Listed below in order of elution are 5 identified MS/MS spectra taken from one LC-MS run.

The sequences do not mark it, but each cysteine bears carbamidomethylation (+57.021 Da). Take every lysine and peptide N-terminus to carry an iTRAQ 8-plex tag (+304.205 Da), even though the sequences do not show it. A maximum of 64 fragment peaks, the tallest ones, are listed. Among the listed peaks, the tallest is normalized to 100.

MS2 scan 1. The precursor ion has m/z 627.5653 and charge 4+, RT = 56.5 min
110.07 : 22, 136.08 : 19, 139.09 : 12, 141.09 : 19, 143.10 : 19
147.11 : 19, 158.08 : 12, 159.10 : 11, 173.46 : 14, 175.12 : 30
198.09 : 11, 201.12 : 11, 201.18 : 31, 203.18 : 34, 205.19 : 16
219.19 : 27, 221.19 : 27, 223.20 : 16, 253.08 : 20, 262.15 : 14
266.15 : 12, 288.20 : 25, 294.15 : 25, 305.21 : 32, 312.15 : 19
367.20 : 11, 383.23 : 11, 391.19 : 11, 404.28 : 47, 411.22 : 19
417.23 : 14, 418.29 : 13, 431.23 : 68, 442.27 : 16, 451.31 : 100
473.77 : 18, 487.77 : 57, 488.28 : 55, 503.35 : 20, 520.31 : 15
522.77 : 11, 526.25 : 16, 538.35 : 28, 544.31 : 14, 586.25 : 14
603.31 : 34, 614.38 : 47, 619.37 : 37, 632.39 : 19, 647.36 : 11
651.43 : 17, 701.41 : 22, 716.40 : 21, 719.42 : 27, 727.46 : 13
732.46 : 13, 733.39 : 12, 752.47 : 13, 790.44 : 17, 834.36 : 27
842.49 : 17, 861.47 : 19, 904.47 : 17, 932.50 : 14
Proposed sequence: HYQQLLQSLEQGEQEESR with an M+1 precursor, probability 95%
Bond coverage: 9 of 17
Neutral mass: 2506.232 Da (M+1 peak)
Fragment matches:
110.07 : 22 "imm(H)", 136.08 : 19 "imm(Y)", 139.09 : 12 "unassigned", 141.09 : 19 "unassigned", 143.10 : 19 "unassigned"
147.11 : 19 "unassigned", 158.08 : 12 "unassigned", 159.10 : 11 "unassigned", 173.46 : 14 "unassigned", 175.12 : 30 "y1"
198.09 : 11 "unassigned", 201.12 : 11 "unassigned", 201.18 : 31 "unassigned", 203.18 : 34 "unassigned", 205.19 : 16 "unassigned"
219.19 : 27 "unassigned", 221.19 : 27 "unassigned", 223.20 : 16 "unassigned", 253.08 : 20 "unassigned", 262.15 : 14 "y2"
266.15 : 12 "unassigned", 288.20 : 25 "unassigned", 294.15 : 25 "unassigned", 305.21 : 32 "unassigned", 312.15 : 19 "unassigned"
367.20 : 11 "b3^2", 383.23 : 11 "unassigned", 391.19 : 11 "y3", 404.28 : 47 "unassigned", 411.22 : 19 "unassigned"
417.23 : 14 "unassigned", 418.29 : 13 "unassigned", 431.23 : 68 "b4^2", 442.27 : 16 "b1", 451.31 : 100 "unassigned"
473.77 : 18 "unassigned", 487.77 : 57 "b5^2", 488.28 : 55 "unassigned", 503.35 : 20 "unassigned", 520.31 : 15 "unassigned"
522.77 : 11 "unassigned", 526.25 : 16 "unassigned", 538.35 : 28 "unassigned", 544.31 : 14 "b6^2", 586.25 : 14 "unassigned"
603.31 : 34 "unassigned", 614.38 : 47 "unassigned", 619.37 : 37 "unassigned", 632.39 : 19 "unassigned", 647.36 : 11 "unassigned"
651.43 : 17 "unassigned", 701.41 : 22 "unassigned", 716.40 : 21 "unassigned", 719.42 : 27 "unassigned", 727.46 : 13 "unassigned"
732.46 : 13 "unassigned", 733.39 : 12 "b3", 752.47 : 13 "unassigned", 790.44 : 17 "unassigned", 834.36 : 27 "y7"
842.49 : 17 "unassigned", 861.47 : 19 "unassigned", 904.47 : 17 "unassigned", 932.50 : 14 "unassigned"

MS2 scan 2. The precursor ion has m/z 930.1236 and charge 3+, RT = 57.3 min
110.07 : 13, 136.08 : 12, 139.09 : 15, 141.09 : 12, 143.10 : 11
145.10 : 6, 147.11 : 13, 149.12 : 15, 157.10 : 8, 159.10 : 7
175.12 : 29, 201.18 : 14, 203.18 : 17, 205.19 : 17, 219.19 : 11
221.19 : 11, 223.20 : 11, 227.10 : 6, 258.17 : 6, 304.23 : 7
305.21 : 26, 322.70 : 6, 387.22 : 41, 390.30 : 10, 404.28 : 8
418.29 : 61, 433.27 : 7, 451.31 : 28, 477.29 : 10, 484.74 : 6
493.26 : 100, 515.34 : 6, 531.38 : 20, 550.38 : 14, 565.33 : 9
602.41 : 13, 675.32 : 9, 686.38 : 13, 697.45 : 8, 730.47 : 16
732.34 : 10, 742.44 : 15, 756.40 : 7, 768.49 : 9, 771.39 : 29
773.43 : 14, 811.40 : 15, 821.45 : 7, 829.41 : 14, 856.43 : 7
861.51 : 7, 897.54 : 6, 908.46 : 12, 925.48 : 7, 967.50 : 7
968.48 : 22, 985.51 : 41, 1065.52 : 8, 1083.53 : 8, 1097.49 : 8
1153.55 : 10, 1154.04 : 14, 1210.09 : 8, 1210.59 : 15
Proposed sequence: ILAQMTGTEYM(+15.99)QDPDEEALRR with an M+1 precursor, probability 90%; else ILAQM(+15.99)TGTEYMQDPDEEALRR with an M+1 precursor, probability 10%
The fragments leave the site open.
Bond coverage: 9 of 20
Neutral mass: 2787.349 Da (M+1 peak)
Fragment matches for the first candidate:
110.07 : 13 "unassigned", 136.08 : 12 "imm(Y)", 139.09 : 15 "unassigned", 141.09 : 12 "unassigned", 143.10 : 11 "unassigned"
145.10 : 6 "unassigned", 147.11 : 13 "unassigned", 149.12 : 15 "unassigned", 157.10 : 8 "unassigned", 159.10 : 7 "unassigned"
175.12 : 29 "y1", 201.18 : 14 "unassigned", 203.18 : 17 "unassigned", 205.19 : 17 "unassigned", 219.19 : 11 "unassigned"
221.19 : 11 "unassigned", 223.20 : 11 "unassigned", 227.10 : 6 "unassigned", 258.17 : 6 "y4^2", 304.23 : 7 "unassigned"
305.21 : 26 "unassigned", 322.70 : 6 "y5^2", 387.22 : 41 "y6^2", 390.30 : 10 "unassigned", 404.28 : 8 "unassigned"
418.29 : 61 "unassigned", 433.27 : 7 "unassigned", 451.31 : 28 "unassigned", 477.29 : 10 "unassigned", 484.74 : 6 "y8-17^2"
493.26 : 100 "y8^2", 515.34 : 6 "y4", 531.38 : 20 "b2", 550.38 : 14 "unassigned", 565.33 : 9 "unassigned"
602.41 : 13 "b3", 675.32 : 9 "unassigned", 686.38 : 13 "unassigned", 697.45 : 8 "unassigned", 730.47 : 16 "b4"
732.34 : 10 "unassigned", 742.44 : 15 "unassigned", 756.40 : 7 "y6-17", 768.49 : 9 "unassigned", 771.39 : 29 "unassigned"
773.43 : 14 "y6", 811.40 : 15 "unassigned", 821.45 : 7 "unassigned", 829.41 : 14 "unassigned", 856.43 : 7 "unassigned"
861.51 : 7 "b5", 897.54 : 6 "unassigned", 908.46 : 12 "prec-64^3", 925.48 : 7 "unassigned", 967.50 : 7 "y8-18"
968.48 : 22 "y8-17", 985.51 : 41 "y8", 1065.52 : 8 "unassigned", 1083.53 : 8 "unassigned", 1097.49 : 8 "unassigned"
1153.55 : 10 "unassigned", 1154.04 : 14 "unassigned", 1210.09 : 8 "unassigned", 1210.59 : 15 "y10-18"

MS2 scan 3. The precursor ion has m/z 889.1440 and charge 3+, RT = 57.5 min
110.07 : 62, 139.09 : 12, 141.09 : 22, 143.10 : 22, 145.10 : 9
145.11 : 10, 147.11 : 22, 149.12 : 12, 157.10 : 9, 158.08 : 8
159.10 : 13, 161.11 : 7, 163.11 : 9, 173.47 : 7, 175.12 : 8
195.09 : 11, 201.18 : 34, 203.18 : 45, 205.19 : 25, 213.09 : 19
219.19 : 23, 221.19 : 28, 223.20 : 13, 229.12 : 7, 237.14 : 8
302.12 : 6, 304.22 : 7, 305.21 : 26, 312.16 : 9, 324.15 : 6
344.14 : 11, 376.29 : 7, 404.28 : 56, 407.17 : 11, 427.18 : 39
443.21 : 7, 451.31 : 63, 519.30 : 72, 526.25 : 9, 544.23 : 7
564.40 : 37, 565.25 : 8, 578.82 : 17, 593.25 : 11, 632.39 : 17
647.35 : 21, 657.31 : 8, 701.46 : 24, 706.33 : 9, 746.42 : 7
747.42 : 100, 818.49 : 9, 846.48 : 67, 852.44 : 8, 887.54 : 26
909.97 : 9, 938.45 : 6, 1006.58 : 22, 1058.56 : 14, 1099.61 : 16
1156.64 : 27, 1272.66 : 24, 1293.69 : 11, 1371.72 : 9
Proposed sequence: VDIDVPDVDVHGPDWHLK with an M+1 precursor, probability 99%
Bond coverage: 14 of 17
Neutral mass: 2664.410 Da (M+1 peak)
Fragment matches:
110.07 : 62 "imm(H)", 139.09 : 12 "unassigned", 141.09 : 22 "unassigned", 143.10 : 22 "unassigned", 145.10 : 9 "unassigned"
145.11 : 10 "unassigned", 147.11 : 22 "unassigned", 149.12 : 12 "unassigned", 157.10 : 9 "unassigned", 158.08 : 8 "unassigned"
159.10 : 13 "unassigned", 161.11 : 7 "unassigned", 163.11 : 9 "unassigned", 173.47 : 7 "unassigned", 175.12 : 8 "unassigned"
195.09 : 11 "int(HG)", 201.18 : 34 "unassigned", 203.18 : 45 "unassigned", 205.19 : 25 "unassigned", 213.09 : 19 "int(PD)"
219.19 : 23 "unassigned", 221.19 : 28 "unassigned", 223.20 : 13 "unassigned", 229.12 : 7 "int(DI)", 237.14 : 8 "int(VH)"
302.12 : 6 "unassigned", 304.22 : 7 "unassigned", 305.21 : 26 "unassigned", 312.16 : 9 "int(DVP)", 324.15 : 6 "int(WH)"
344.14 : 11 "int(DID)", 376.29 : 7 "a1", 404.28 : 56 "b1", 407.17 : 11 "int(HGPD)", 427.18 : 39 "int(DVPD)"
443.21 : 7 "int(DIDV)", 451.31 : 63 "y1", 519.30 : 72 "b2", 526.25 : 9 "unassigned", 544.23 : 7 "unassigned"
564.40 : 37 "y2", 565.25 : 8 "unassigned", 578.82 : 17 "y7^2", 593.25 : 11 "unassigned", 632.39 : 17 "b3"
647.35 : 21 "y8^2", 657.31 : 8 "unassigned", 701.46 : 24 "y3", 706.33 : 9 "unassigned", 746.42 : 7 "unassigned"
747.42 : 100 "b4", 818.49 : 9 "a5", 846.48 : 67 "b5", 852.44 : 8 "y12-18^2", 887.54 : 26 "y4"
909.97 : 9 "y13^2", 938.45 : 6 "unassigned", 1006.58 : 22 "unassigned", 1058.56 : 14 "b7", 1099.61 : 16 "y6"
1156.64 : 27 "y7", 1272.66 : 24 "b9", 1293.69 : 11 "y8", 1371.72 : 9 "b10"

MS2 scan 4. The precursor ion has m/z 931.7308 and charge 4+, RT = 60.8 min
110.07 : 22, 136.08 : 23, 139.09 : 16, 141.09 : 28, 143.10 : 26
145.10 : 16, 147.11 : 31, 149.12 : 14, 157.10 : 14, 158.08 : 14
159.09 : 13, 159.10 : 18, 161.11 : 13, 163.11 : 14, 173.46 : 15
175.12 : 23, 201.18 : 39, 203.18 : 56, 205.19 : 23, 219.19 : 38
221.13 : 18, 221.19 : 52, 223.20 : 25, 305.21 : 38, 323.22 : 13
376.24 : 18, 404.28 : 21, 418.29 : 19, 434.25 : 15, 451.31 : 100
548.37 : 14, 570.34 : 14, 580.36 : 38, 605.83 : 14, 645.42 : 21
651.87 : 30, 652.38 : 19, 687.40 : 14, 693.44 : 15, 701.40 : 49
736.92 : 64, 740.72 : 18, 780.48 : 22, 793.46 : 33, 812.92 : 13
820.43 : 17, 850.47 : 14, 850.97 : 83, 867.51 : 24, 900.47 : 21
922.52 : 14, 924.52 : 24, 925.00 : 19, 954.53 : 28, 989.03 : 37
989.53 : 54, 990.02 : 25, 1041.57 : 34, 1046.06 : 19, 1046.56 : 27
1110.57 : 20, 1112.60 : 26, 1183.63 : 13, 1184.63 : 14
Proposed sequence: EKLCYVALDFENEM(+15.99)ATAASSSSLEK with an M+2 precursor, probability 98%
Bond coverage: 20 of 24
Neutral mass: 3722.894 Da (M+2 peak)
Fragment matches:
110.07 : 22 "unassigned", 136.08 : 23 "imm(Y)", 139.09 : 16 "unassigned", 141.09 : 28 "unassigned", 143.10 : 26 "unassigned"
145.10 : 16 "unassigned", 147.11 : 31 "unassigned", 149.12 : 14 "unassigned", 157.10 : 14 "unassigned", 158.08 : 14 "unassigned"
159.09 : 13 "unassigned", 159.10 : 18 "unassigned", 161.11 : 13 "unassigned", 163.11 : 14 "unassigned", 173.46 : 15 "unassigned"
175.12 : 23 "unassigned", 201.18 : 39 "unassigned", 203.18 : 56 "unassigned", 205.19 : 23 "unassigned", 219.19 : 38 "unassigned"
221.13 : 18 "unassigned", 221.19 : 52 "unassigned", 223.20 : 25 "unassigned", 305.21 : 38 "unassigned", 323.22 : 13 "unassigned"
376.24 : 18 "unassigned", 404.28 : 21 "unassigned", 418.29 : 19 "unassigned", 434.25 : 15 "b1", 451.31 : 100 "y1"
548.37 : 14 "unassigned", 570.34 : 14 "b4^2", 580.36 : 38 "y2", 605.83 : 14 "unassigned", 645.42 : 21 "unassigned"
651.87 : 30 "b5^2", 652.38 : 19 "unassigned", 687.40 : 14 "unassigned", 693.44 : 15 "y3", 701.40 : 49 "b6^2"
736.92 : 64 "b7^2", 740.72 : 18 "unassigned", 780.48 : 22 "y4", 793.46 : 33 "b8^2", 812.92 : 13 "unassigned"
820.43 : 17 "unassigned", 850.47 : 14 "y5-17", 850.97 : 83 "b9^2", 867.51 : 24 "y5", 900.47 : 21 "unassigned"
922.52 : 14 "unassigned", 924.52 : 24 "b10^2", 925.00 : 19 "unassigned", 954.53 : 28 "y6", 989.03 : 37 "b11^2"
989.53 : 54 "b11^2 iso1", 990.02 : 25 "unassigned", 1041.57 : 34 "y7", 1046.06 : 19 "b12^2", 1046.56 : 27 "b12^2 iso1"
1110.57 : 20 "b13^2", 1112.60 : 26 "y8", 1183.63 : 13 "y9", 1184.63 : 14 "y9 iso1"

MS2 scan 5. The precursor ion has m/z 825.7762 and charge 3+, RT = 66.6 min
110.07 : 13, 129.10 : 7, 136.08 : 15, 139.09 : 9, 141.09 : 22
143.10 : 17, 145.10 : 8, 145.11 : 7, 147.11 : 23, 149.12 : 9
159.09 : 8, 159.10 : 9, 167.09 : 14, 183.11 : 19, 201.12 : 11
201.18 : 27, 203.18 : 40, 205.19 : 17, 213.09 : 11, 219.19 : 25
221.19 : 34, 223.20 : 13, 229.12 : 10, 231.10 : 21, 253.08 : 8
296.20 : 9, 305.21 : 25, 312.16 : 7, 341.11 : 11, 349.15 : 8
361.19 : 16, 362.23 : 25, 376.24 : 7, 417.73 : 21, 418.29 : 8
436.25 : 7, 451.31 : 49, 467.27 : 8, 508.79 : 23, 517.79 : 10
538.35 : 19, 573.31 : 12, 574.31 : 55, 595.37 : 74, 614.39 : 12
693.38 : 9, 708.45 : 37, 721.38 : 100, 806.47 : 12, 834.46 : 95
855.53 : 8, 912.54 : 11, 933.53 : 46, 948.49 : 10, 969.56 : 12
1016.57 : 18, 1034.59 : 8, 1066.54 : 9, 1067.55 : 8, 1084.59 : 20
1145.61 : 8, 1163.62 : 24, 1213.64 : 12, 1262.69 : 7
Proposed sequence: GPDFLVTEVEN(+0.98)GGFLGSK, probability 90%
Bond coverage: 16 of 17
Source protein: Pyruvate kinase (PKM, A0A0B8S031)
Protein's organism: Sus scrofa
Neutral mass: 2474.307 Da
Fragment matches:
110.07 : 13 "unassigned", 129.10 : 7 "unassigned", 136.08 : 15 "unassigned", 139.09 : 9 "unassigned", 141.09 : 22 "unassigned"
143.10 : 17 "unassigned", 145.10 : 8 "unassigned", 145.11 : 7 "unassigned", 147.11 : 23 "unassigned", 149.12 : 9 "unassigned"
159.09 : 8 "unassigned", 159.10 : 9 "unassigned", 167.09 : 14 "unassigned", 183.11 : 19 "int(VT-18)", 201.12 : 11 "int(VT)"
201.18 : 27 "unassigned", 203.18 : 40 "unassigned", 205.19 : 17 "unassigned", 213.09 : 11 "int(PD)", 219.19 : 25 "unassigned"
221.19 : 34 "unassigned", 223.20 : 13 "unassigned", 229.12 : 10 "int(EV)", 231.10 : 21 "int(TE)", 253.08 : 8 "unassigned"
296.20 : 9 "unassigned", 305.21 : 25 "unassigned", 312.16 : 7 "unassigned", 341.11 : 11 "unassigned", 349.15 : 8 "unassigned"
361.19 : 16 "unassigned", 362.23 : 25 "b1", 376.24 : 7 "unassigned", 417.73 : 21 "unassigned", 418.29 : 8 "unassigned"
436.25 : 7 "unassigned", 451.31 : 49 "y1", 467.27 : 8 "unassigned", 508.79 : 23 "unassigned", 517.79 : 10 "unassigned"
538.35 : 19 "y2", 573.31 : 12 "unassigned", 574.31 : 55 "b3", 595.37 : 74 "y3", 614.39 : 12 "unassigned"
693.38 : 9 "a4", 708.45 : 37 "y4", 721.38 : 100 "b4", 806.47 : 12 "a5", 834.46 : 95 "b5"
855.53 : 8 "y5", 912.54 : 11 "y6", 933.53 : 46 "b6", 948.49 : 10 "unassigned", 969.56 : 12 "y7"
1016.57 : 18 "b7-18", 1034.59 : 8 "b7", 1066.54 : 9 "unassigned", 1067.55 : 8 "y8-17", 1084.59 : 20 "y8"
1145.61 : 8 "b8-18", 1163.62 : 24 "b8", 1213.64 : 12 "y9", 1262.69 : 7 "b9"

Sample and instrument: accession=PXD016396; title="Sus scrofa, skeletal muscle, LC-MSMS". This sample is of Sus scrofa domesticus origin. Recorded for this sample: run type: fraction series; strain: Duroc x Landrace x Large White crossbred; material: longissimus dorsi skeletal muscle; multiplexed diets: control (1.31% lysine), lysine deficiency (0.83% lysine), lysine rescue, pooled reference; fraction: 12. The proteins were cleaved with trypsin. Fragment spectra were generated by HCD and measured on Orbitrap Fusion.